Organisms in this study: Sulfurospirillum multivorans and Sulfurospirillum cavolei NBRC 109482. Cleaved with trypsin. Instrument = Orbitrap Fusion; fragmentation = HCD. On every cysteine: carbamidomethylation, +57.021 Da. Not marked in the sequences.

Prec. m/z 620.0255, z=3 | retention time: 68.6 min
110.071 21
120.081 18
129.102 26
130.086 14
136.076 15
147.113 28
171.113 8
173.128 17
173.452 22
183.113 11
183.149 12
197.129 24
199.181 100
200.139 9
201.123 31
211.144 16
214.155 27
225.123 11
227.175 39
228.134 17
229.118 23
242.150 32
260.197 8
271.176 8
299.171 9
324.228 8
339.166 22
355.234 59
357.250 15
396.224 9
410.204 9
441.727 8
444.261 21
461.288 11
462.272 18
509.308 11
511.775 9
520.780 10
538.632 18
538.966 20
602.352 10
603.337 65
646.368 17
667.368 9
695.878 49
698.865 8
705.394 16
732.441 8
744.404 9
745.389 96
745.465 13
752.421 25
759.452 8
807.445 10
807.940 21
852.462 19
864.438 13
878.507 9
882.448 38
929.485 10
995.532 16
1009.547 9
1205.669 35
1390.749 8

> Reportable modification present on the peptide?
Yes, specifically oxidation on W15.

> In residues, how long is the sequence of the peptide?
17 amino acid residues.

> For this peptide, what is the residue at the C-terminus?
Lysine, i.e. K.

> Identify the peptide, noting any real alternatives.
  IIQLGGAPLLHPADW(ox)LK, 90%

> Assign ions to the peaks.
199.181 is a2 | 745.389 is y6 | 603.337 is y10++ | 355.234 is b3 | 695.878 is y13++ | 227.175 is b2 | 882.448 is y7 | 1205.669 is y10 | 242.150 is internal IQ | 147.113 is y1 | 214.155 is internal IQ-CO | 129.102 is y1-H2O | 752.421 is y14++ | 444.261 is y3-H2O | 110.071 is Imm-H | 807.940 is y15-NH3++ | 462.272 is y3 | 228.134 is internal LGG | 995.532 is y8 | 211.144 is internal PL | 130.086 is y1-NH3 | 864.438 is y7-H2O | 183.149 is internal PL-CO | 461.288 is internal PLLH | 807.445 is y15-H2O++ | 299.171 is internal QLG | 667.368 is y12++ | 324.228 is internal PLL | 171.113 is internal LG | 732.441 is b8-H2O | 1390.749 is y13 | 441.727 is y7++ | 260.197 is y2

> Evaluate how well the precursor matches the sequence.
Expected m/z 620.0244; deviation +1.8 ppm.

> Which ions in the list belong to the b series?
b2 and b3.

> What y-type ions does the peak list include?
y1, y2, y3, y6, y7, y8, y10, y12, y13 and y14.

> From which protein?
Ferritin-like protein (SMUL_1347, A0AA86DXX3, Sulfurospirillum multivorans), residues 72 to 88.